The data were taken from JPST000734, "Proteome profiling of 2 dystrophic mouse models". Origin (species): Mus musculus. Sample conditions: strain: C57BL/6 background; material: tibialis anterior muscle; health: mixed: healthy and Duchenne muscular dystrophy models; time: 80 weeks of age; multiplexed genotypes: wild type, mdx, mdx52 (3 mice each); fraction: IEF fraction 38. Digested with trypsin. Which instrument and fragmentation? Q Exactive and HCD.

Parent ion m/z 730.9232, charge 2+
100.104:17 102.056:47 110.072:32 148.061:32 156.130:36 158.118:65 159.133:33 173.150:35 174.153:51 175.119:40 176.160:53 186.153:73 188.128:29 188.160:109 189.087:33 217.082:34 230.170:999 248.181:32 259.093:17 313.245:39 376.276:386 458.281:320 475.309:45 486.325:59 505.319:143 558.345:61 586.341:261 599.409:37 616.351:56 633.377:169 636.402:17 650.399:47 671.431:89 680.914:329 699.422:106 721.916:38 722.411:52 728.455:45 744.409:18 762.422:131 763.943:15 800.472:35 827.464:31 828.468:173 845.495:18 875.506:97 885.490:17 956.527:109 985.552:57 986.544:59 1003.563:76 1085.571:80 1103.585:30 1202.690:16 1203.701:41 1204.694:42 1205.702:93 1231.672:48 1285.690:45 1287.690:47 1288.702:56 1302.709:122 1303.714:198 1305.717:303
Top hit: (+229.16)-K(+100.02)QIEQEK(+229.16)
ID confidence: high
Next best: none found
Mods: a TMT 6/10/11-plex tag on the N-terminus, succinylation on K1 and a TMT 6/10/11-plex tag on K7 | Precursor error: +2.1 ppm | Explained intensity: 59% | Source protein: Myosin-1 (Myh1, Q5SX40) | Species: Mus musculus | Precursor neutral mass: 1459.832 Da | Residues the ladder does not order: none
Peak annotations:
- 376.276: y1+
- 505.319: y2+
- 633.377: y3+
- 762.422: y4+
- 875.506: y5+
- 1003.563: y6+
- 458.281: b1+
- 586.341: b2+
- 699.422: b3+
- 828.468: b4+
- 956.527: b5+
- 1085.571: b6+
- 616.351: y3-NH3+
- 744.409: y4-H2O+
- 985.552: y6-H2O+
- 986.544: y6-NH3+
- 558.345: a2+
- 671.431: a3+
- 800.472: a4+
- 721.916: p-H2O++
- 722.411: p-NH3++
- 102.056: imm(E)
- 230.170: intact tag